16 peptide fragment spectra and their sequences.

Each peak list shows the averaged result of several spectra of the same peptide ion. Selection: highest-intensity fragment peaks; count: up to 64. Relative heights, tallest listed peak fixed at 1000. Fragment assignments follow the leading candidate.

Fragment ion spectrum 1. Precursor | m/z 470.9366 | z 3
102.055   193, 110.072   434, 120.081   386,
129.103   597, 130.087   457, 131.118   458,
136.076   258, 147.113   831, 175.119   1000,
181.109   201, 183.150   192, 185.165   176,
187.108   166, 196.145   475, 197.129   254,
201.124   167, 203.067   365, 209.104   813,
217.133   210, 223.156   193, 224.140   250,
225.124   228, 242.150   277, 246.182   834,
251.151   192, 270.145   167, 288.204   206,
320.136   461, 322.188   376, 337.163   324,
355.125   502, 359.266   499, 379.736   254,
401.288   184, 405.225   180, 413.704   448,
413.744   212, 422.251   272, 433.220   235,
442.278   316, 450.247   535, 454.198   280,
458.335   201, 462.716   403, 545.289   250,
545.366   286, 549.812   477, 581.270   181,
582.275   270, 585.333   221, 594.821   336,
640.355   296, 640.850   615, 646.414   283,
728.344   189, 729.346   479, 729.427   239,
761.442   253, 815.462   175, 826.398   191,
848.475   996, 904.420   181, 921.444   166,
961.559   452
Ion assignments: 147.11 is y(1), 246.18 is y(2), 359.27 is y(3), 458.34 is y(4), 545.37 is y(5), 646.41 is y(6), 761.44 is y(7), 848.48 is y(8), 961.56 is y(9), 549.81 is y(10)(2+), 585.33 is y(11)(2+), 242.15 is b(2), 450.25 is b(4), 129.10 is y(1)-H2O, 130.09 is y(1)-NH3, 640.36 is y(12)-H2O(2+), 640.85 is y(12)-NH3(2+), 224.14 is b(2)-H2O, 225.12 is b(2)-NH3, 433.22 is b(4)-NH3, 422.25 is a(4), 322.19 is internal-AHI, 337.16 is internal-QAH, 110.07 is imm. H
Putative peptide: LQAHISDTSVIVK 0.99
Monoisotopic mass: 1409.7878 Da
Backbone bonds with an ion: 11 of 12
From protein: Keratin, type II cuticular Hb5 (KRT85, P78386)

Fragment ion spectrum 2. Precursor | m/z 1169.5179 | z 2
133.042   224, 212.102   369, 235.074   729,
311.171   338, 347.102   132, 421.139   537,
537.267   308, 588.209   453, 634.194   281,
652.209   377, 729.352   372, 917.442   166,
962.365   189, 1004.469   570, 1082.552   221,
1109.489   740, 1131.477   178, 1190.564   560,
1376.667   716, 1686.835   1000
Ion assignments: 729.35 is y(8), 917.44 is y(10), 1004.47 is y(11), 1190.56 is y(13), 1376.67 is y(15), 1686.84 is y(18), 235.07 is b(2), 421.14 is b(4), 652.21 is b(6), 962.37 is b(9), 588.21 is b(6)-CH4SO, 634.19 is b(6)-H2O, 212.10 is internal-PN, 311.17 is internal-PNV, 347.10 is internal-GEC[Carbamidomethyl], 133.04 is imm. C(cam)
Putative peptide: M[Oxidation]SGEC[Carbamidomethyl]APNVSVSVSTSHTTISGGG 0.90
Monoisotopic mass: 2337.0213 Da
Backbone bonds with an ion: 8 of 23
From protein: Keratin, type II cytoskeletal 1 (KRT1, P04264)

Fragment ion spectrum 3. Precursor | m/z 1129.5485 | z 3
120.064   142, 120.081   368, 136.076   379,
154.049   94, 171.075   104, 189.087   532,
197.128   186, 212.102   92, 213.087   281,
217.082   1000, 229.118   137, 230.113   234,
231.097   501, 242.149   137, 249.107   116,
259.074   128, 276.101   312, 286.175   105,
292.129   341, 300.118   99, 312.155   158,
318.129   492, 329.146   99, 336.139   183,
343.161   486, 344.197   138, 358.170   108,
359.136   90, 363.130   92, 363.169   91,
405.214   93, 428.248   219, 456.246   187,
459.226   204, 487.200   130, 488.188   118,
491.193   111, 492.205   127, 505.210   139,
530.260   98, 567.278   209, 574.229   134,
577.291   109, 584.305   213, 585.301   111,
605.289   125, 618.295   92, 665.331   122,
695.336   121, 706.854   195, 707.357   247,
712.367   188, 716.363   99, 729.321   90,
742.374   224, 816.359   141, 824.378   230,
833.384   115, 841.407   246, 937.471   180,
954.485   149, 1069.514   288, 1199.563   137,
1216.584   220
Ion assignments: 120.06 is y(1), 249.11 is y(2), 336.14 is y(3), 577.29 is y(5), 229.12 is b(2), 343.16 is b(3), 456.25 is b(4), 584.31 is b(5), 712.37 is b(6), 841.41 is b(7), 954.49 is b(8), 1069.51 is b(9), 1216.58 is b(10), 231.10 is y(2)-H2O, 318.13 is y(3)-H2O, 567.28 is b(5)-NH3, 695.34 is b(6)-NH3, 824.38 is b(7)-NH3, 937.47 is b(8)-NH3, 1199.56 is b(10)-NH3, 428.25 is a(4), 189.09 is internal-SE-CO, 212.10 is internal-QT-H2O, 217.08 is internal-SE, 230.11 is internal-QT, 242.15 is internal-LQ, 276.10 is internal-QM[Oxidation], 286.18 is internal-LTA, 292.13 is internal-YQ, 329.15 is internal-QAE, 358.17 is internal-QTQ, 363.13 is internal-SQM[Oxidation], 363.17 is internal-YQA, 405.21 is internal-LYQ, 491.19 is internal-SQM[Oxidation]Q, 492.21 is internal-YQAE, 505.21 is internal-QM[Oxidation]QT, 120.08 is imm. F, 136.08 is imm. Y, 585.30 is b(5) iso1
Putative peptide: LDNLQQEIDFLTALYQAELSQM[Oxidation]QTQISET 0.90
Monoisotopic mass: 3385.6235 Da
Backbone bonds with an ion: 13 of 28
From protein: Keratin, type II cytoskeletal 1 (KRT1, P04264)

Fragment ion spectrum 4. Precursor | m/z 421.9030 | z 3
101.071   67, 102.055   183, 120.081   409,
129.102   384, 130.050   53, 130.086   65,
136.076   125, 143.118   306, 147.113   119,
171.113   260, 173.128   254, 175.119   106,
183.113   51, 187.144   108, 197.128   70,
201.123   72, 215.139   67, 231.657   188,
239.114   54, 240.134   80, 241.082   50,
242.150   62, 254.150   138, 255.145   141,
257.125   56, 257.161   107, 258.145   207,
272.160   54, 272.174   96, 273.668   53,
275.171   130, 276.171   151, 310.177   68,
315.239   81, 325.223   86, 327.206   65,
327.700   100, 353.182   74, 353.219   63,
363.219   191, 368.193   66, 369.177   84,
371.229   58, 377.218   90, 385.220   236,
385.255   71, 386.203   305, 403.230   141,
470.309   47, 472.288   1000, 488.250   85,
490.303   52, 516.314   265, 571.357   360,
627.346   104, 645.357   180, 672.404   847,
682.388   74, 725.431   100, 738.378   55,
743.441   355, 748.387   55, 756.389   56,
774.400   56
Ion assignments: 147.11 is y(1), 275.17 is y(2), 403.23 is y(3), 516.31 is y(4), 645.36 is y(5), 774.40 is y(6), 276.17 is b(2), 377.22 is b(3), 490.30 is b(4), 310.18 is b(5)(2+), 748.39 is b(6), 129.10 is y(1)-H2O, 130.09 is y(1)-NH3, 257.16 is y(2)-H2O, 258.15 is y(2)-NH3, 385.22 is y(3)-H2O, 386.20 is y(3)-NH3, 627.35 is y(5)-H2O, 756.39 is y(6)-H2O, 472.29 is b(4)-H2O, 101.07 is imm. Q, 102.06 is imm. E, 120.08 is imm. F
Putative peptide: FKTIEELQQK 0.99
Monoisotopic mass: 1262.6871 Da
Backbone bonds with an ion: 8 of 9

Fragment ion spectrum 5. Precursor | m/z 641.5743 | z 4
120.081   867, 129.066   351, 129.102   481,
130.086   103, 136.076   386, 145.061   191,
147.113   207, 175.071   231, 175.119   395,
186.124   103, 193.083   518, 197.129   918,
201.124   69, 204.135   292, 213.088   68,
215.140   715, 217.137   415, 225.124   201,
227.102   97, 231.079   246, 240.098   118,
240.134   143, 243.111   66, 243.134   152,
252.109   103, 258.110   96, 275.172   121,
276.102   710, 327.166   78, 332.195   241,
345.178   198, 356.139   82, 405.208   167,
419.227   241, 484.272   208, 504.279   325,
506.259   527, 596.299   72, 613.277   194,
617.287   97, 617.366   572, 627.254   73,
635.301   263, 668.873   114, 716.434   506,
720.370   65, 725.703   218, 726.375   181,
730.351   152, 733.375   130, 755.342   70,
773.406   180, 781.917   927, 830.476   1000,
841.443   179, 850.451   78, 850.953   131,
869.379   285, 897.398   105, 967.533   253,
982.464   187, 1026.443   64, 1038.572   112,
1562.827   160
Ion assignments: 175.12 is y(1), 405.21 is y(3), 504.28 is y(4), 617.37 is y(5), 716.43 is y(6), 830.48 is y(7), 967.53 is y(8), 484.27 is y(8)(2+), 1038.57 is y(9), 668.87 is y(12)(2+), 1562.83 is y(14), 781.92 is y(14)(2+), 850.45 is y(15)(2+), 725.70 is y(20)(3+), 145.06 is b(2), 276.10 is b(3), 720.37 is b(21)(3+), 773.41 is y(14)-NH3(2+), 841.44 is y(15)-H2O(2+), 345.18 is internal-GSLS, 356.14 is internal-SMH, 596.30 is internal-PELANA, 850.95 is y(15)(2+) iso1
Putative peptide: SGMIGSLSMHPELANAHNVIVTER 0.99
Monoisotopic mass: 2562.2683 Da
Backbone bonds with an ion: 14 of 23
From protein: Desmoglein-1 (DSG1, Q02413)

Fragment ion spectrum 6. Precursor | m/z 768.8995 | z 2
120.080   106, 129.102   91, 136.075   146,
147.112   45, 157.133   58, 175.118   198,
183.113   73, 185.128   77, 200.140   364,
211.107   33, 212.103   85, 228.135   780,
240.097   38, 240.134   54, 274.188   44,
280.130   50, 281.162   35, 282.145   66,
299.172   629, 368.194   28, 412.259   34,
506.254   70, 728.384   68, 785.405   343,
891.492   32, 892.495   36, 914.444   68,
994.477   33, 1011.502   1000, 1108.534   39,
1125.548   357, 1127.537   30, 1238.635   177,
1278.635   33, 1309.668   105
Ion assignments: 175.12 is y(1), 274.19 is y(2), 728.38 is y(6), 785.41 is y(7), 914.44 is y(8), 1011.50 is y(9), 506.25 is y(9)(2+), 1125.55 is y(10), 1238.64 is y(11), 1309.67 is y(12), 228.14 is b(2), 299.17 is b(3), 412.26 is b(4), 994.48 is y(9)-NH3, 1108.53 is y(10)-NH3, 211.11 is b(2)-NH3, 281.16 is b(3)-H2O, 282.15 is b(3)-NH3, 200.14 is a(2), 157.13 is internal-LA-CO, 185.13 is internal-LA, 212.10 is internal-NP
Putative peptide: NLALNPEGGPNWVR 0.99
Monoisotopic mass: 1535.7845 Da
Backbone bonds with an ion: 9 of 13
From protein: Lysosomal acid glucosylceramidase (GBA1, P04062)

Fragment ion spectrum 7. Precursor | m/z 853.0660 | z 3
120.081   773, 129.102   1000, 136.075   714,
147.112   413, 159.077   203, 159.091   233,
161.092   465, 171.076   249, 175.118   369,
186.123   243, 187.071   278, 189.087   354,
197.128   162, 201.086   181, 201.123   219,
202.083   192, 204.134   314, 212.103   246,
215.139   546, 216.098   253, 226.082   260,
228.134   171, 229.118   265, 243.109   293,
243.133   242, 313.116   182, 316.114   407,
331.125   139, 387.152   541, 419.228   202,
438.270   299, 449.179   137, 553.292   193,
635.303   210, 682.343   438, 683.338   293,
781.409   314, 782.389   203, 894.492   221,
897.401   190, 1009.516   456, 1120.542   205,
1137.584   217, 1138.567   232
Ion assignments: 147.11 is y(1), 438.27 is y(3), 553.29 is y(4), 682.34 is y(5), 781.41 is y(6), 894.49 is y(7), 1009.52 is y(8), 1137.58 is y(9), 129.10 is y(1)-H2O, 1120.54 is y(9)-NH3, 313.12 is internal-NSE-H2O, 331.13 is internal-NSE, 136.08 is imm. Y, 683.34 is y(5) iso1
Putative peptide: ERTSQNSELNNM[Oxidation]QDLVEDYKK 0.90
Monoisotopic mass: 2556.1762 Da
Backbone bonds with an ion: 8 of 20
From protein: Keratin, type II cytoskeletal 2 epidermal (KRT2, P35908)

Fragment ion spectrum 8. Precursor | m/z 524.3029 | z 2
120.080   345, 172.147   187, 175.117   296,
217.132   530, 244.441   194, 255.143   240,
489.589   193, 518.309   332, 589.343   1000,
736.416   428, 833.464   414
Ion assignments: 175.12 is y(1), 518.31 is y(4), 589.34 is y(5), 736.42 is y(6), 833.46 is y(7), 255.14 is y(2)-NH3, 120.08 is imm. F
Putative peptide: LTPFAVFPR 0.99
Monoisotopic mass: 1046.5913 Da
Backbone bonds with an ion: 5 of 8
From protein: Acid phosphatase type 7 (ACP7, Q6ZNF0)

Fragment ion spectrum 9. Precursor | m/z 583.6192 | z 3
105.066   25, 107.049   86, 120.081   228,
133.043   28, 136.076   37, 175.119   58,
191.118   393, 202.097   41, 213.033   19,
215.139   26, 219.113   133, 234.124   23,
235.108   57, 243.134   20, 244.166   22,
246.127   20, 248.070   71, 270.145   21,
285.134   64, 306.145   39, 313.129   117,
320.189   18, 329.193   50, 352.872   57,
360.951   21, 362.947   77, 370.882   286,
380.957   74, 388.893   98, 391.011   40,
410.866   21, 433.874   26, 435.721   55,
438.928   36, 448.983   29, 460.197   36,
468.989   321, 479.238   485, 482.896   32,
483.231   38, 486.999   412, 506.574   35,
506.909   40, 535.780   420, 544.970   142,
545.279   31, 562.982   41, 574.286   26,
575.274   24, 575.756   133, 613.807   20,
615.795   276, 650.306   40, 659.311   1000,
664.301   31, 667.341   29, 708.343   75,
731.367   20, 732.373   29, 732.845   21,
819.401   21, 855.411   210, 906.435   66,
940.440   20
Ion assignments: 175.12 is y(1), 329.19 is y(3), 320.19 is y(6)(2+), 435.72 is y(8)(2+), 479.24 is y(9)(2+), 535.78 is y(10)(2+), 615.80 is y(11)(2+), 659.31 is y(12)(2+), 732.85 is y(13)(2+), 940.44 is y(9)-NH3, 650.31 is y(12)-H2O(2+), 191.12 is internal-AF-CO, 219.11 is internal-AF, 235.11 is internal-FS, 248.07 is internal-SC[Carbamidomethyl], 306.15 is internal-AFS, 120.08 is imm. F, 133.04 is imm. C(cam)
Putative peptide: GRAFSC[Carbamidomethyl]ISAC[Carbamidomethyl]GPRPGR 0.99
Monoisotopic mass: 1747.8359 Da
Backbone bonds with an ion: 9 of 15

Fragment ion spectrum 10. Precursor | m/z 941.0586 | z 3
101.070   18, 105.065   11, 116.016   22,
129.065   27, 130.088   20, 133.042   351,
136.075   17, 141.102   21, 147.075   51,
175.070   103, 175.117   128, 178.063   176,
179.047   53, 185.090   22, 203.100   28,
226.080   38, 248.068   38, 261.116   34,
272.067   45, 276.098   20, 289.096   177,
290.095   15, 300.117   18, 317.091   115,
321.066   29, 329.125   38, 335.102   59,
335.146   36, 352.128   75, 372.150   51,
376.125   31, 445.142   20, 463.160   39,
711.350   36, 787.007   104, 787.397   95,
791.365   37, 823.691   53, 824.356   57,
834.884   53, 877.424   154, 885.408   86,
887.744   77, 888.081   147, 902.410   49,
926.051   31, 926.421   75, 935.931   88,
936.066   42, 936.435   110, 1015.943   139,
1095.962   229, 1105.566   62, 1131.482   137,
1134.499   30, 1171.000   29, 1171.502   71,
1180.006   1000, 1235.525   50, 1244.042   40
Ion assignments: 175.12 is y(1), 335.15 is y(2), 1105.57 is y(10), 711.35 is y(12)(2+), 791.37 is y(13)(2+), 834.88 is y(14)(2+), 885.41 is y(15)(2+), 935.93 is y(16)(2+), 1015.94 is y(17)(2+), 1095.96 is y(18)(2+), 1131.48 is y(19)(2+), 1180.01 is y(20)(2+), 175.07 is b(2), 335.10 is b(3), 463.16 is b(4), 1171.00 is y(20)-H2O(2+), 1171.50 is y(20)-NH3(2+), 317.09 is b(3)-H2O, 147.08 is a(2), 185.09 is internal-PS, 203.10 is internal-TT, 248.07 is internal-SC[Carbamidomethyl], 289.10 is internal-C[Carbamidomethyl]Q, 321.07 is internal-C[Carbamidomethyl]C[Carbamidomethyl], 329.13 is internal-PAC[Carbamidomethyl], 376.13 is internal-SC[Carbamidomethyl]Q, 101.07 is imm. Q, 133.04 is imm. C(cam), 290.10 is internal-C[Carbamidomethyl]Q iso1, 936.44 is y(16)(2+) iso1
Putative peptide: SSC[Carbamidomethyl]QPAC[Carbamidomethyl]C[Carbamidomethyl]TTSC[Carbamidomethyl]C[Carbamidomethyl]RPSSSVSLLC[Carbamidomethyl]R 0.99
Monoisotopic mass: 2820.1540 Da
Backbone bonds with an ion: 14 of 23

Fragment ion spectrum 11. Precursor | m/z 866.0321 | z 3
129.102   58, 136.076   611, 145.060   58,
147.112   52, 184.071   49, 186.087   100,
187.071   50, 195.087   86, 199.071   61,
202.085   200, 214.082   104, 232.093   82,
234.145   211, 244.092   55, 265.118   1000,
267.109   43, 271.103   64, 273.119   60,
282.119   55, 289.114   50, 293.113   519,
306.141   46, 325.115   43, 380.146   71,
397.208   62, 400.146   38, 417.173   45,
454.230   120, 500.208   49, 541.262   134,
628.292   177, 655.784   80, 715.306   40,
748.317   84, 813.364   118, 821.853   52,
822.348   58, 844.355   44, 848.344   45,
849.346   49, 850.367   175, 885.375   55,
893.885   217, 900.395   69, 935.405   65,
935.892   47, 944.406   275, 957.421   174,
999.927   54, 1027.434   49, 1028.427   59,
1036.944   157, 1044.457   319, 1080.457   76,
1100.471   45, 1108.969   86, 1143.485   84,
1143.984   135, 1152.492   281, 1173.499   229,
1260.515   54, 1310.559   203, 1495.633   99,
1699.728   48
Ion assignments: 147.11 is y(1), 234.15 is y(2), 397.21 is y(3), 454.23 is y(4), 541.26 is y(5), 628.29 is y(6), 813.36 is y(8), 900.40 is y(9), 957.42 is y(10), 1044.46 is y(11), 1173.50 is y(12), 1310.56 is y(13), 655.78 is y(13)(2+), 1495.63 is y(15), 748.32 is y(15)(2+), 821.85 is y(16)(2+), 1699.73 is y(17), 850.37 is y(17)(2+), 893.89 is y(18)(2+), 944.41 is y(19)(2+), 1036.94 is y(21)(2+), 1080.46 is y(22)(2+), 1108.97 is y(23)(2+), 1152.49 is y(24)(2+), 293.11 is b(2), 380.15 is b(3), 1028.43 is b(21)(2+), 129.10 is y(1)-H2O, 306.14 is y(6)-NH3(2+), 1027.43 is y(11)-NH3, 885.38 is y(18)-NH3(2+), 935.41 is y(19)-H2O(2+), 935.89 is y(19)-NH3(2+), 999.93 is y(20)-NH3(2+), 1143.49 is y(24)-H2O(2+), 1143.98 is y(24)-NH3(2+), 265.12 is a(2), 145.06 is internal-SG, 184.07 is internal-GSG-H2O, 186.09 is internal-GQ, 202.09 is internal-GSG, 214.08 is internal-SGS-H2O, 232.09 is internal-SGS, 267.11 is internal-HE, 273.12 is internal-SGQ, 289.11 is internal-SGSG, 136.08 is imm. Y, 822.35 is y(16)(2+) iso1
Putative peptide: YESGSGQTSGFGQHESGSGQSSGYSK 0.99
Monoisotopic mass: 2595.0746 Da
Backbone bonds with an ion: 21 of 25
From protein: Hornerin (HRNR, Q86YZ3)

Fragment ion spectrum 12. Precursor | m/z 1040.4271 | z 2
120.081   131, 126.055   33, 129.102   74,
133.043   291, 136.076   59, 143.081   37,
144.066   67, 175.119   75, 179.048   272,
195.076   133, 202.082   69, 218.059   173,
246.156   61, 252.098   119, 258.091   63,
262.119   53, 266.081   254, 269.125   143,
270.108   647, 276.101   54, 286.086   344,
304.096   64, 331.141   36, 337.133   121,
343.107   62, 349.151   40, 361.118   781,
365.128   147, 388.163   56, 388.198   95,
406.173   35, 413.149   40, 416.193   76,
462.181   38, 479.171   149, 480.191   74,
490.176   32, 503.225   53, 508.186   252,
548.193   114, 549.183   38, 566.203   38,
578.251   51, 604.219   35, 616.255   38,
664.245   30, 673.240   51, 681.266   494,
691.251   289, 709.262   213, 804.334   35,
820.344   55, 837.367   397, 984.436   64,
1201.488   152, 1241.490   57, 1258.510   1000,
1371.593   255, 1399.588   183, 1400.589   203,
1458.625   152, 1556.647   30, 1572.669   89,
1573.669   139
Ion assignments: 179.05 is y(1), 266.08 is y(2), 413.15 is y(3), 681.27 is y(6), 837.37 is y(7), 984.44 is y(8), 1201.49 is y(10), 1258.51 is y(11), 1371.59 is y(12), 1458.63 is y(13), 1572.67 is y(14), 144.07 is b(1), 304.10 is b(2), 361.12 is b(3), 508.19 is b(4), 709.26 is b(6), 1399.59 is b(12), 566.20 is y(5)-H2O, 664.25 is y(6)-NH3, 820.34 is y(7)-NH3, 1241.49 is y(11)-NH3, 286.09 is b(2)-H2O, 343.11 is b(3)-H2O, 490.18 is b(4)-H2O, 604.22 is b(5)-H2O, 691.25 is b(6)-H2O, 804.33 is b(7)-H2O, 276.10 is a(2), 480.19 is a(4), 202.08 is internal-NS, 218.06 is internal-C[Carbamidomethyl]G, 262.12 is internal-FN, 269.13 is internal-PGN, 331.14 is internal-IGC[Carbamidomethyl], 349.15 is internal-FNS, 365.13 is internal-C[Carbamidomethyl]GF, 388.16 is internal-IGC[Carbamidomethyl]G, 406.17 is internal-GFNS, 416.19 is internal-PGNF, 479.17 is internal-C[Carbamidomethyl]GFN, 503.23 is internal-PGNFS, 120.08 is imm. F, 133.04 is imm. C(cam), 1400.59 is b(12) iso1, 1573.67 is y(14) iso1
Putative peptide: [Acetyl]-TC[Carbamidomethyl]GFNSIGC[Carbamidomethyl]GFRPGNFSC[Carbamidomethyl] 0.99
Monoisotopic mass: 2078.8397 Da
Backbone bonds with an ion: 14 of 17
From protein: Keratin, type II cuticular Hb3 (KRT83, P78385)

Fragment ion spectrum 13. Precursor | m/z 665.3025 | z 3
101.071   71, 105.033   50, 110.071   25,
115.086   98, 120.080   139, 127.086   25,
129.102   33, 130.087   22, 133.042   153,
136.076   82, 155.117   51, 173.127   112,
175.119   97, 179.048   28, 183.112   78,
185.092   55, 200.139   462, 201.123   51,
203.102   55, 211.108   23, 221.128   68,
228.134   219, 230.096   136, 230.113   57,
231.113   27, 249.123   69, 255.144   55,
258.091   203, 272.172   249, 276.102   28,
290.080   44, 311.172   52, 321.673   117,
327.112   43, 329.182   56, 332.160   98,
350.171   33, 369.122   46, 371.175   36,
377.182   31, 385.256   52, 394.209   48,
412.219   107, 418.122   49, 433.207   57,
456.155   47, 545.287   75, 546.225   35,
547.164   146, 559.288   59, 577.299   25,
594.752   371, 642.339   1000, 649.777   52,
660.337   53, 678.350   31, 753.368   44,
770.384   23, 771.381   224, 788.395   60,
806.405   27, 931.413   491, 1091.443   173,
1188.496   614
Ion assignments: 175.12 is y(1), 272.17 is y(2), 385.26 is y(3), 545.29 is y(4), 642.34 is y(5), 321.67 is y(5)(2+), 771.38 is y(6), 931.41 is y(7), 1091.44 is y(8), 546.23 is y(8)(2+), 1188.50 is y(9), 594.75 is y(9)(2+), 228.13 is b(2), 329.18 is b(3), 577.30 is b(5), 678.35 is b(6), 806.41 is b(7), 255.14 is y(2)-NH3, 753.37 is y(6)-H2O, 649.78 is y(10)-H2O(2+), 211.11 is b(2)-NH3, 311.17 is b(3)-H2O, 412.22 is b(4)-H2O, 559.29 is b(5)-H2O, 660.34 is b(6)-H2O, 788.40 is b(7)-H2O, 200.14 is a(2), 185.09 is internal-TT-H2O, 203.10 is internal-TT, 221.13 is internal-TF-CO, 230.10 is internal-PC[Carbamidomethyl]-CO, 230.11 is internal-TQ, 231.11 is internal-TF-H2O, 249.12 is internal-TF, 258.09 is internal-PC[Carbamidomethyl], 290.08 is internal-C[Carbamidomethyl]E, 332.16 is internal-TTF-H2O, 350.17 is internal-TTF, 371.18 is internal-PC[Carbamidomethyl]L, 377.18 is internal-FTQ, 418.12 is internal-PC[Carbamidomethyl]C[Carbamidomethyl], 547.16 is internal-PC[Carbamidomethyl]C[Carbamidomethyl]E, 101.07 is imm. Q, 120.08 is imm. F, 133.04 is imm. C(cam)
Putative peptide: NLTTFTQPC[Carbamidomethyl]C[Carbamidomethyl]EPC[Carbamidomethyl]LPR 0.99
Monoisotopic mass: 1992.8856 Da
Backbone bonds with an ion: 13 of 15

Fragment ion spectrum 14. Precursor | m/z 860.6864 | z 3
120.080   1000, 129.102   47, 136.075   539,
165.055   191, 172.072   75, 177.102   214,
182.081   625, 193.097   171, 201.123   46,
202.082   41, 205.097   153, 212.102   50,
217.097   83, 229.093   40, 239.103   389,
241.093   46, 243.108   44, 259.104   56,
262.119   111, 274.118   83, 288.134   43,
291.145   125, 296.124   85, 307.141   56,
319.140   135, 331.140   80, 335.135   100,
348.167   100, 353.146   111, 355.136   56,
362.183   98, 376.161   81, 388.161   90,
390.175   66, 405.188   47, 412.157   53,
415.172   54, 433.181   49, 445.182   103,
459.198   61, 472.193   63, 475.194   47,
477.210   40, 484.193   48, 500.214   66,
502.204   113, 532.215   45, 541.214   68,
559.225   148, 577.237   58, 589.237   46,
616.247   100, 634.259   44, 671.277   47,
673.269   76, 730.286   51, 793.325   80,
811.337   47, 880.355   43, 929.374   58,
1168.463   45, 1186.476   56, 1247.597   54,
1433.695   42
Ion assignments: 182.08 is y(1), 239.10 is y(2), 296.12 is y(3), 353.15 is y(4), 500.21 is y(5), 671.28 is y(8), 929.37 is y(12), 205.10 is b(2), 262.12 is b(3), 319.14 is b(4), 390.18 is b(5), 477.21 is b(6), 811.34 is b(10), 1186.48 is b(15), 335.14 is y(4)-H2O, 459.20 is b(6)-H2O, 793.33 is b(10)-H2O, 880.36 is b(11)-H2O, 1168.46 is b(15)-H2O, 177.10 is a(2), 291.15 is a(4), 362.18 is a(5), 172.07 is internal-GGG, 202.08 is internal-SGG, 259.10 is internal-SGGG, 120.08 is imm. F, 136.08 is imm. Y
Putative peptide: GFGGASGGGYSSSGGFGGGFGGGSGGGFGGGY 0.90
Monoisotopic mass: 2579.0374 Da
Backbone bonds with an ion: 14 of 31
From protein: Keratin, type I cytoskeletal 9 (KRT9, P35527)

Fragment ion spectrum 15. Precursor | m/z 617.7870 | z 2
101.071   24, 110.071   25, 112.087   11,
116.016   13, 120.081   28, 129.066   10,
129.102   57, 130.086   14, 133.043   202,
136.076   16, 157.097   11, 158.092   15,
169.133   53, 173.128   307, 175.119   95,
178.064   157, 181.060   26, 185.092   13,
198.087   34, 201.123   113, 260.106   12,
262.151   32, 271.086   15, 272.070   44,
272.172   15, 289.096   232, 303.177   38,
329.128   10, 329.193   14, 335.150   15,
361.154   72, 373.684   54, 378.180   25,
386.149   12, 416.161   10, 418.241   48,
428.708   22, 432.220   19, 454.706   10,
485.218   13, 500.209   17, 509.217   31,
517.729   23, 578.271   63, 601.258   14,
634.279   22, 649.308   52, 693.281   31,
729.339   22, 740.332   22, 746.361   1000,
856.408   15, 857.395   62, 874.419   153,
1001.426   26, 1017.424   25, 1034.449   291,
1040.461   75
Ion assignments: 175.12 is y(1), 262.15 is y(2), 418.24 is y(4), 578.27 is y(5), 649.31 is y(6), 746.36 is y(7), 373.68 is y(7)(2+), 874.42 is y(8), 1034.45 is y(9), 517.73 is y(9)(2+), 201.12 is b(2), 361.15 is b(3), 158.09 is y(1)-NH3, 729.34 is y(7)-NH3, 856.41 is y(8)-H2O, 857.40 is y(8)-NH3, 428.71 is y(8)-H2O(2+), 1017.42 is y(9)-NH3, 509.22 is y(9)-NH3(2+), 173.13 is a(2), 129.10 is internal-GV-CO, 157.10 is internal-GV, 260.11 is internal-VC[Carbamidomethyl], 289.10 is internal-C[Carbamidomethyl]Q, 329.13 is internal-PAC[Carbamidomethyl], 386.15 is internal-C[Carbamidomethyl]QP, 485.22 is internal-VC[Carbamidomethyl]QP, 101.07 is imm. Q, 112.09 is imm. R-NH3, 133.04 is imm. C(cam)
Putative peptide: TVC[Carbamidomethyl]QPAC[Carbamidomethyl]GVSR 0.99
Monoisotopic mass: 1233.5594 Da
Backbone bonds with an ion: 8 of 10
From protein: Keratin-associated protein 11-1 (KRTAP11-1, Q8IUC1)

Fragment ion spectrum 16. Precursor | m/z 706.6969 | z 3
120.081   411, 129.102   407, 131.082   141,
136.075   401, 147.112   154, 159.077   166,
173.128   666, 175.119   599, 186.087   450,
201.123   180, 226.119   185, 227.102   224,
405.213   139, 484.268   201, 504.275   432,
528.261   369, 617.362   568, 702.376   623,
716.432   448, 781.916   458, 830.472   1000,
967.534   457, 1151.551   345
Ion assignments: 175.12 is y(1), 405.21 is y(3), 504.28 is y(4), 617.36 is y(5), 716.43 is y(6), 830.47 is y(7), 967.53 is y(8), 484.27 is y(8)(2+), 781.92 is y(14)(2+), 201.12 is b(2), 1151.55 is b(11), 173.13 is a(2), 186.09 is internal-AN, 227.10 is internal-PE
Putative peptide: SLSMHPELANAHNVIVTER 0.99
Monoisotopic mass: 2117.0688 Da
Backbone bonds with an ion: 9 of 18
From protein: Desmoglein-1 (DSG1, Q02413)

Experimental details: Biological source: Homo sapiens. Note that fragmentation was by HCD.